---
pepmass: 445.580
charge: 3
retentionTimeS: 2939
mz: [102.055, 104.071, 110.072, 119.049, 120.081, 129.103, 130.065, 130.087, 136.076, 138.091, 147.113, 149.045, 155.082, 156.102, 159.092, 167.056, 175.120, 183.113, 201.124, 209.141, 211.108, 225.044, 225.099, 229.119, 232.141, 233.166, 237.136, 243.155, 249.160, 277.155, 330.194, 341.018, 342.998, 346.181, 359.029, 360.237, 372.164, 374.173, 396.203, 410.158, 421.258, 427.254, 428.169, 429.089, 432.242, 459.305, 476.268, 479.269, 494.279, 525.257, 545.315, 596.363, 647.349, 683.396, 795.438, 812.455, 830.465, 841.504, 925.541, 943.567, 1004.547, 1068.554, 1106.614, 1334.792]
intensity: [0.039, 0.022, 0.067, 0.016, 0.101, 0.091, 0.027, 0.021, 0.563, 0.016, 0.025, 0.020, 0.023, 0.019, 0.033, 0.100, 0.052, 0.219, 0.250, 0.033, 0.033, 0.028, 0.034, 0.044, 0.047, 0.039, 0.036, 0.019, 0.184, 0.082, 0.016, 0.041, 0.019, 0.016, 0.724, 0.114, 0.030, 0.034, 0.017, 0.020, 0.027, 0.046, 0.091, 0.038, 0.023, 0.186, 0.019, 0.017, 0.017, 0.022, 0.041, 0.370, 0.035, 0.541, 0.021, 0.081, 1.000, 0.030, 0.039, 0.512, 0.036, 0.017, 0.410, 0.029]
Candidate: EVYLFSHVKGR
Estimated confidence: 0.99
Modified residues: none
Calculated mass: 1333.7143 Da
Explained intensity: 63%
Backbone bonds with an ion: 8 of 10
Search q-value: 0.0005
Protein match: S phase cyclin A-associated protein in the endoplasmic reticulum (SCAPER, Q9BY12)
Observed mass: 1333.718 Da
Residues whose order the peaks leave open: E1-V2, Y3-L4
What each peak is:
y7 830.465
Y immonium 136.076
y6 683.396
y9 1106.614
y5 596.363
a2 201.124
y4 459.305
internal-YL-CO 249.160
y3 360.237
F immonium 120.081
internal-YL 277.155
y7-H2O 812.455
H immonium 110.072
y1 175.120
y2 232.141
b2 229.119
y8-H2O 925.541
a1 102.055
internal-HV 237.136
internal-SH 225.099
b3-H2O 374.173
b2-H2O 211.108
internal-HV-CO 209.141
internal-FSH 372.164

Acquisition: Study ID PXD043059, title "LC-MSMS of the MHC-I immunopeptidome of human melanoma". This one is from Homo sapiens. The experiment did not involve protease digestion of the sample. Data acquired on orbitrap.